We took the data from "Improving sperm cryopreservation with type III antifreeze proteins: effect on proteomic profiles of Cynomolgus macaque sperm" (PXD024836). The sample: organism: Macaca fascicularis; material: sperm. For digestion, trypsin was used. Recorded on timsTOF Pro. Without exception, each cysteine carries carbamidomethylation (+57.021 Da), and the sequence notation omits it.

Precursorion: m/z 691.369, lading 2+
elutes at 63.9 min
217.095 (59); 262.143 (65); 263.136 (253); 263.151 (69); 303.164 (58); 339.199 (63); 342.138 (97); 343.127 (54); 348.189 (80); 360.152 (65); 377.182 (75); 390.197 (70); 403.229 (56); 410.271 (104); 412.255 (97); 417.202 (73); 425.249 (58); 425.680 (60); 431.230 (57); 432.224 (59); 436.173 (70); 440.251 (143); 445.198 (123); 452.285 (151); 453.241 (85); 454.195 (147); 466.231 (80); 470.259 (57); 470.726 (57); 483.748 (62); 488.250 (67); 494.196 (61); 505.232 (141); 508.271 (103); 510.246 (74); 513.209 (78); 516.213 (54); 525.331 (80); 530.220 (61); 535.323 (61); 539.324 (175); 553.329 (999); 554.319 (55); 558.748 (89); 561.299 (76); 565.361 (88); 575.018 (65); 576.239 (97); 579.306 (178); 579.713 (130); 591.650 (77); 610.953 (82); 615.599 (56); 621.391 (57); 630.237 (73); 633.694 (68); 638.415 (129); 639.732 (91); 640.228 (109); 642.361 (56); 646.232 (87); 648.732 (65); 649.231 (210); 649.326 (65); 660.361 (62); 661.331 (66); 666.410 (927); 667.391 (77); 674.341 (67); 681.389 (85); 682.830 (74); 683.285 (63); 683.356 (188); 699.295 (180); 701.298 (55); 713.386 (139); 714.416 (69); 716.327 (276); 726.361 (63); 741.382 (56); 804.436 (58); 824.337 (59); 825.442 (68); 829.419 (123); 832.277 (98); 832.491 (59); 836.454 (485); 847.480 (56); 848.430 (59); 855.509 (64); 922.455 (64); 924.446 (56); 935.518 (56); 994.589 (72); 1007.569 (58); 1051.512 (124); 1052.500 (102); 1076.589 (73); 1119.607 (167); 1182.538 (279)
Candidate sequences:
  TPQLIIPNQNPF, very strong
Modified residues: none; Monoisotopic mass: 1380.7402 Da; Share of listed intensity explained: 35%; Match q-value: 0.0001; Measured neutral mass: 1380.723 Da; Specificity: one end was not made by the enzyme
Peak identities:
263.136  y2
339.199  internal PQL
360.152  y3-NH3
377.182  y3
412.255  a4
440.251  b4
452.285  internal PQLI
453.241  internal IPNQ
505.232  y4
535.323  b5-H2O
553.329  b5
638.415  a6
666.410  b6
699.295  y6-NH3
716.327  y6
829.419  y7
1119.607  b10